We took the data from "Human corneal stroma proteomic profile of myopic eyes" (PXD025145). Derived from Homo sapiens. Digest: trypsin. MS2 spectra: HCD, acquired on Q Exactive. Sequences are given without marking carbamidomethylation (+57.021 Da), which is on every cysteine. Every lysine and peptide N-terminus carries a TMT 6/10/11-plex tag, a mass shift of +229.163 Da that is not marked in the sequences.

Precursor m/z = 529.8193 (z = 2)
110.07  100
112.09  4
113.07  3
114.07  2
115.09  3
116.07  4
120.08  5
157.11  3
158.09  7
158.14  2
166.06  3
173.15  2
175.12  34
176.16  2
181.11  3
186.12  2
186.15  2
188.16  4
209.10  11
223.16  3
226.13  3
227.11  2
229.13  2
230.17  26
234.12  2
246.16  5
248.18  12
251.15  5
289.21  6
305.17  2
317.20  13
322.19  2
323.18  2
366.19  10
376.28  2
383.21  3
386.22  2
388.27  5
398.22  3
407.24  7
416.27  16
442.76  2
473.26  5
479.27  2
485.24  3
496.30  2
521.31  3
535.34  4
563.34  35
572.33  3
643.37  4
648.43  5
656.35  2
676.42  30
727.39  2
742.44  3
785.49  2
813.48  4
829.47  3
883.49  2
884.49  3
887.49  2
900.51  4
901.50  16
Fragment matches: y(1)+ +R (175.12); y(2)+ +A (246.16); y(3)+ +H (383.21); y(4)+ +L (496.30); y(5)+ +F (643.37); y(5)++ (322.19); y(6)+ +V (742.44); b(1)+ +S (317.20); b(2)+ +V (416.27); b(3)+ +F (563.34); b(4)+ +L (676.42); b(5)+ +H (813.48); b(5)++ (407.24); b(6)++ +A (442.76); y(1)-H2O+ (157.11); y(1)-NH3+ (158.09); y(2)-NH3+ (229.13); y(3)-NH3+ (366.19); y(4)-NH3+ (479.27); a(1)+ (289.21); a(2)+ (388.27); a(3)+ (535.34); a(4)+ (648.43); a(5)+ (785.49); p-NH3++ (521.31); internal HA-CO (181.11); internal HA (209.10); internal LH-CO (223.16); internal LH (251.15); internal FLH (398.22); immonium H (110.07); immonium R-NH3 (112.09); immonium F (120.08); whole tag (230.17)
Candidates:
1. SVFLHAR (0.99)
PTMs: only the fixed ones
Elemental formula: C46[13C]4H80N13[15N]O11
Precursor mass error: +0.5 ppm
Explained intensity: 79%
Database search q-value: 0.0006
Protein match: Complement component C8 beta chain (C8B, P07358)
Organism: Homo sapiens